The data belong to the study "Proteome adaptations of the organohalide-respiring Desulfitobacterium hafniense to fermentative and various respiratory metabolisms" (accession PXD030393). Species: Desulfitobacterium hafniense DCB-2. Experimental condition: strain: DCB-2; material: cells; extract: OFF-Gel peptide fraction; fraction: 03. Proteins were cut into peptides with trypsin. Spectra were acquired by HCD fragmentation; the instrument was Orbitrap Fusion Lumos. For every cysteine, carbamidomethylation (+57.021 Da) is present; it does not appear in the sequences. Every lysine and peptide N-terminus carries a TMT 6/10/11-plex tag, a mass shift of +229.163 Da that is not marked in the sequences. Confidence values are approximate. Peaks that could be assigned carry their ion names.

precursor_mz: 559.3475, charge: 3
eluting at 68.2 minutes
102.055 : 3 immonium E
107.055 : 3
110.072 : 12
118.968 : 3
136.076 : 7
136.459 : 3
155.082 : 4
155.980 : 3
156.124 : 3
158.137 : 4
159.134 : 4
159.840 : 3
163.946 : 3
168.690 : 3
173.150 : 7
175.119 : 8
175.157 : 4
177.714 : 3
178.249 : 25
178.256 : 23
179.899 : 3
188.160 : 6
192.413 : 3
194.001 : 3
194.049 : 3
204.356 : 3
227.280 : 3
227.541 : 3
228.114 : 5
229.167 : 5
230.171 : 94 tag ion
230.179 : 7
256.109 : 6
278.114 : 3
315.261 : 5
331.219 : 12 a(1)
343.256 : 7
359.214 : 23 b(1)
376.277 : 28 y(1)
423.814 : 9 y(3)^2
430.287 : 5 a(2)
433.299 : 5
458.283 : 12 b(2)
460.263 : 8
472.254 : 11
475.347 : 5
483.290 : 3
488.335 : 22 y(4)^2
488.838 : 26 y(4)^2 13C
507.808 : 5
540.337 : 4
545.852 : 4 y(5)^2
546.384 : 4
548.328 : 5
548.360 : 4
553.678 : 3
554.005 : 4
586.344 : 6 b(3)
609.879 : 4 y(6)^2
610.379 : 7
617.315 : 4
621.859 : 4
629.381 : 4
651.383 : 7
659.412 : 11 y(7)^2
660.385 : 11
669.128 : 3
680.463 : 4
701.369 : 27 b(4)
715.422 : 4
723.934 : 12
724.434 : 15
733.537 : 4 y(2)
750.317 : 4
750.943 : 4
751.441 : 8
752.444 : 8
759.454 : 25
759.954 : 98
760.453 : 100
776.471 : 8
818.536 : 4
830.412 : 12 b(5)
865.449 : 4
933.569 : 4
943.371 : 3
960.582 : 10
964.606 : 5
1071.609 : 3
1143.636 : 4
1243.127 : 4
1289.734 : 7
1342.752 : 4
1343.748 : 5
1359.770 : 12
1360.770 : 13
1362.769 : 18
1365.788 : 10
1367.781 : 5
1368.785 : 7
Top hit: EVQDELKK
Assignment confidence: almost certain, 99%
Mods: only the fixed ones
Molecular formula: C66[13C]12H133N14[15N]3O22
Theoretical neutral mass: 1675.0125 Da
Precursor mass error: +4.9 ppm
Bonds covered: 7 of 7
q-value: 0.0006
From protein: Fumarylacetoacetate (FAA) hydrolase (Dhaf_1979, B8FRA4)
Location: 91-98
Protein's organism: Desulfitobacterium hafniense
Precursor neutral mass: 1675.021 Da
Order taken from the database: none